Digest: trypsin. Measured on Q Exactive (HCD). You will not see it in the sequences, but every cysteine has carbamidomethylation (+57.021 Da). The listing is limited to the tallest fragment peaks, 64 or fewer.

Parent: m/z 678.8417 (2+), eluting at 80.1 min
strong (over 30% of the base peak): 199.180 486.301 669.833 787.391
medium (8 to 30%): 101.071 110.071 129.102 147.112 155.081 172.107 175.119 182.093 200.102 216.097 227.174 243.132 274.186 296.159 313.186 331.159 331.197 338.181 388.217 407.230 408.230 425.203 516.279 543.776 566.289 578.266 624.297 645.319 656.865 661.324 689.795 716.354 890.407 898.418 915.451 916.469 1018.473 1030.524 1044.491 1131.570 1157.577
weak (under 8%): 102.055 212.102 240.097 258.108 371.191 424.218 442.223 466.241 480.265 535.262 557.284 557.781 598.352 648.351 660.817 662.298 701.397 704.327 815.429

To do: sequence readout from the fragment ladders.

The precursor sits at m/z 678.8417 with charge 2+, so the neutral mass is 1355.669 Da.

Here is the y series, read from the C-terminus and starting from water plus a proton (19.018):
y1 147.112: +128.094 = K
y3 331.197: +184.085 = possibly P + S (order not shown)
y4 388.217: +57.020 = G
y5 516.279: +128.062 = Q
y6 645.319: +129.040 = E
y7 716.354: +71.035 = A
y8 787.391: +71.037 = A
y9 915.451: +128.060 = Q
y10 1044.491: +129.040 = E
y11 1157.577: +113.086 = L/I
Subtracting the last y ion from MH+: 199.10 = possibly A + Q (order not shown)

b ladder as read from the N-terminus, with a proton (1.007) as the base:
b2 200.102: +199.095 = possibly A + Q (order not shown)
b3 313.186: +113.084 = L/I

Result: {199.095}LEQAAEQG{184.085}K, incomplete where a mass is shown. L = Leu or Ile.

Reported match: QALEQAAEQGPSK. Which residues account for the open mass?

199.095 Da is QA, whose residues add up to 199.096.
184.085 Da is PS, whose residues add up to 184.085.
Whole peptide: calculated 1355.668 Da, measured 1355.669.

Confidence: very strong
Annotated peaks:
  147.11 y1+
  331.20 y3+
  388.22 y4+
  516.28 y5+
  645.32 y6+
  716.35 y7+
  787.39 y8+
  915.45 y9+
  1044.49 y10+
  1157.58 y11+
  200.10 b2+
  313.19 b3+
  129.10 y1-H2O+
  371.19 y4-NH3+
  898.42 y9-NH3+
  182.09 b2-H2O+
  296.16 b3-NH3+
  424.22 b4-H2O+
  425.20 b4-NH3+
  624.30 b6-NH3+
  101.07 a1+
  172.11 a2+
  669.83 precursor-H2O++
  155.08 internal GP
  240.10 internal EQ-H2O
  243.13 internal LE
  258.11 internal EQ
  102.06 imm E